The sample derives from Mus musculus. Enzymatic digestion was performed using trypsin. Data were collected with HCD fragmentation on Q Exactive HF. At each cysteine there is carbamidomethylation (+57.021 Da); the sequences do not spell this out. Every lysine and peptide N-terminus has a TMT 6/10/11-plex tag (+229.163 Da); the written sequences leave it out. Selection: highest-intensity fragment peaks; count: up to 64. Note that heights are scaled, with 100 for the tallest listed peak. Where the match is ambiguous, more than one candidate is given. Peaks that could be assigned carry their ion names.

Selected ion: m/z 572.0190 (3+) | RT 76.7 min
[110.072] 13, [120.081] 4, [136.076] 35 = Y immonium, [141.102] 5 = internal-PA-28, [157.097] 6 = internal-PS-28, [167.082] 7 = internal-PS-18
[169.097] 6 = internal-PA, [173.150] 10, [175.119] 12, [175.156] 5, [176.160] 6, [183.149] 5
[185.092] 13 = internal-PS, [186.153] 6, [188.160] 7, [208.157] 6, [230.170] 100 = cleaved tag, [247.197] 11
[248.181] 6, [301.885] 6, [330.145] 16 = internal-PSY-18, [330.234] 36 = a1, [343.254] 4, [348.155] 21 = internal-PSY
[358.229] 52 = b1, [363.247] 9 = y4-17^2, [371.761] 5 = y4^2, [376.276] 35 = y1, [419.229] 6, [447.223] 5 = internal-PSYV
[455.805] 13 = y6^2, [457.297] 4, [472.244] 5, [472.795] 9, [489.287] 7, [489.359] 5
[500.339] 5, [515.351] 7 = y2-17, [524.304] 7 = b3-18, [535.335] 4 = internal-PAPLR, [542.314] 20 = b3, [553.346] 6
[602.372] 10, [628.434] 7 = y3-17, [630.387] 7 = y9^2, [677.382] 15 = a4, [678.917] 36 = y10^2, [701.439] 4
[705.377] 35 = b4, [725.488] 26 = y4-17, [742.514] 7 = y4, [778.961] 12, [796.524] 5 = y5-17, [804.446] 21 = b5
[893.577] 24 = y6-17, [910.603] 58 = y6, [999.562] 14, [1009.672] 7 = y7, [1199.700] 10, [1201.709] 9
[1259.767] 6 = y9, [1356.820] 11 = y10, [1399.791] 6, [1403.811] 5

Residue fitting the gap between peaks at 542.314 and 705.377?
Delta = 163.063; match: tyrosine (Y) (residue mass 163.063).

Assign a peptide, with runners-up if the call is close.
QPSYVPAPLRK (99%)